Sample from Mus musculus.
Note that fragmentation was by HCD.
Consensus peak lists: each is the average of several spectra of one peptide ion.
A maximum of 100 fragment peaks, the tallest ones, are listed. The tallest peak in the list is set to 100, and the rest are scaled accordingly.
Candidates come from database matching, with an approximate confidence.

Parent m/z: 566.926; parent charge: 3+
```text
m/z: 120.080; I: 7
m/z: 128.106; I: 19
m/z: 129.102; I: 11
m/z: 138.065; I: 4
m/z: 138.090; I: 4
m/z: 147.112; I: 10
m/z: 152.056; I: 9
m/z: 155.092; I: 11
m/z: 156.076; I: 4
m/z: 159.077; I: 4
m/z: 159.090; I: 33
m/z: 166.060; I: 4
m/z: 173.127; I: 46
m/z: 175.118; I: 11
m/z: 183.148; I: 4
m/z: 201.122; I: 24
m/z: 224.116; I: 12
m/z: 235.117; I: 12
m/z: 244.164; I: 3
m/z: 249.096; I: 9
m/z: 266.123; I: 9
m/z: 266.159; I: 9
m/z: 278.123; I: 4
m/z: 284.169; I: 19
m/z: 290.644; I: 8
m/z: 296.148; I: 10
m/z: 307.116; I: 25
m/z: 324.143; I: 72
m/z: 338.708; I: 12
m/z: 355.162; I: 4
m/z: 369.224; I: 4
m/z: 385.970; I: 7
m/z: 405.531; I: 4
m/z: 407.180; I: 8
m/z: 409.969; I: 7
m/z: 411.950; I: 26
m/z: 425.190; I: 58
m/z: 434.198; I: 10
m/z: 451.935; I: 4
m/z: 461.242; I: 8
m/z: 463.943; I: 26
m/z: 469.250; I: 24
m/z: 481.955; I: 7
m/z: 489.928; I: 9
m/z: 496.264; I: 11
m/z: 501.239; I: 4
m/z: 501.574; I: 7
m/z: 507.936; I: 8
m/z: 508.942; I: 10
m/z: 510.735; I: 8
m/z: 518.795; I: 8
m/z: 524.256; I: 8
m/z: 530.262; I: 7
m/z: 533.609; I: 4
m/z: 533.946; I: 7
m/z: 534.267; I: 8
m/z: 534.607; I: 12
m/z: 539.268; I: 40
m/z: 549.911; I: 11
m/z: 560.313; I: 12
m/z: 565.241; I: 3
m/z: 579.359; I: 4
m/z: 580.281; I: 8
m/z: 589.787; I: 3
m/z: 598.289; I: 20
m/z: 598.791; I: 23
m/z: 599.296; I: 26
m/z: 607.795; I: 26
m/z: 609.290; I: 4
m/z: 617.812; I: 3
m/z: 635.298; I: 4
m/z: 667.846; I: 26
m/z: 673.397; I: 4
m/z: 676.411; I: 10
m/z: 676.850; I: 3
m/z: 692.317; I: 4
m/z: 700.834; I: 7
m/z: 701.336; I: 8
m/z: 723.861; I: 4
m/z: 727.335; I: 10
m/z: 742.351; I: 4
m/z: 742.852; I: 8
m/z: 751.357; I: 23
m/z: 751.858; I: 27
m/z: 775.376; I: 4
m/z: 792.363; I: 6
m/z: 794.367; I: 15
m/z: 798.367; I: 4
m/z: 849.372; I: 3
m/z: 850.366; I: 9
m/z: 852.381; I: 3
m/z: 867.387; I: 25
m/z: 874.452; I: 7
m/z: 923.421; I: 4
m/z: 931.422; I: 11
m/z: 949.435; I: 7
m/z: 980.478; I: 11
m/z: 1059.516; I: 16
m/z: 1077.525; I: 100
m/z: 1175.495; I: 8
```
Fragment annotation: 147.112 y1 | 284.169 y2 | 469.250 y4 | 598.289 y5 | 727.335 y6 | 798.367 y7 | 1175.495 y10 | 201.122 b2 | 524.256 b4 | 129.102 y1-H2O | 266.159 y2-H2O | 580.281 y5-H2O | 290.644 y5-H2O²⁺ | 355.162 y6-H2O²⁺ | 867.387 y8-H3PO4 | 434.198 y8-H3PO4²⁺ | 980.478 y9-H3PO4 | 1077.525 y10-H3PO4 | 539.268 y10-H3PO4²⁺ | 607.795 y11-H3PO4²⁺ | 700.834 y12-H3PO4²⁺ | 751.357 y13-H3PO4²⁺ | 874.452 b8-H3PO4 | 173.127 a2 | 496.264 a4 | 534.267 precursor-H3PO4³⁺ | 407.180 internal TWH-H2O | 425.190 internal TWH | 159.090 imm. W | 534.607 precursor-H3PO4³⁺ 13C | 701.336 y12-H3PO4²⁺ 13C | 751.858 y13-H3PO4²⁺ 13C
Plausible peptides: {"VTWHPLS[Phospho]AEEGQHK": "very strong"}
PTMs: phosphorylation on S7
Matched intensity: 49%
Cleavages seen: 8 of 13
Protein's organism: Mus musculus
Order not fixed by the main ion series: V1-T2, W3-H4, P5-S7, G11-Q12